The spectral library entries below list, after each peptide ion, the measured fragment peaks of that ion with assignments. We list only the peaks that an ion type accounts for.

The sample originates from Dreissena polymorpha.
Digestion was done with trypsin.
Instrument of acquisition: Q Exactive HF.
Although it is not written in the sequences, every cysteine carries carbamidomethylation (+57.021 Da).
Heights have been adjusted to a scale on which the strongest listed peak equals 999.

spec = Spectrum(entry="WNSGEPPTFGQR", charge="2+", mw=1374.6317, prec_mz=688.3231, masses=[102.0553, 120.0808, 145.0606, 159.0916, 175.1191, 187.0702, 202.0824, 274.1034, 284.1027, 296.1607, 301.1297, 353.1858, 360.1985, 371.1343, 388.1580, 401.7139, 428.1567, 507.2670, 557.1996, 608.3099, 628.3124, 705.3676, 784.4122, 785.3972, 802.4202, 913.4551, 931.4637, 988.4852, 1057.4993, 1075.5167, 1172.5256, 1189.5519], heights=[30, 35, 11, 452, 113, 17, 42, 33, 278, 10, 102, 44, 45, 37, 35, 244, 32, 47, 33, 40, 21, 133, 24, 106, 999, 12, 29, 129, 11, 251, 19, 70], annotation=["immonium E", "immonium F", "internal SG", "immonium W", "y(1)", "internal GE", "internal NS", "internal SGE", "b(2)-NH3", "internal PPT", "b(2)", "y(6)^2", "y(3)", "b(3)-NH3", "b(3)", "y(7)^2", "b(4)-NH3", "y(4)", "b(5)-NH3", "y(5)", "internal PPTFGQ", "y(6)", "y(7)-H2O", "y(7)-NH3", "y(7)", "y(8)-H2O", "y(8)", "y(9)", "y(10)-H2O", "y(10)", "y(11)-NH3", "y(11)"])
Reliability: confident

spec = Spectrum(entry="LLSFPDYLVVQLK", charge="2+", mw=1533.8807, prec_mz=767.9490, masses=[120.0806, 129.1024, 130.0857, 136.0755, 147.1127, 199.1800, 201.1228, 213.0884, 227.1758, 228.1331, 260.1953, 296.1959, 314.2061, 376.1464, 388.2548, 487.3221, 489.2352, 537.8116, 586.3903, 588.3002, 862.5358, 977.5521, 1074.6207, 1308.7231], heights=[999, 406, 66, 480, 238, 816, 130, 166, 584, 112, 94, 511, 318, 138, 135, 338, 258, 143, 86, 289, 120, 112, 709, 123], annotation=["immonium F", "y(1)-H2O", "y(1)-NH3", "immonium Y", "y(1)", "a(2)", "internal LS", "internal PD", "b(2)", "internal VQ", "y(2)", "b(3)-H2O", "b(3)", "internal PDY", "y(3)", "y(4)", "internal PDYL", "y(9)^2", "y(5)", "internal PDYLV", "y(7)", "y(8)", "y(9)", "y(11)"])
Reliability: confident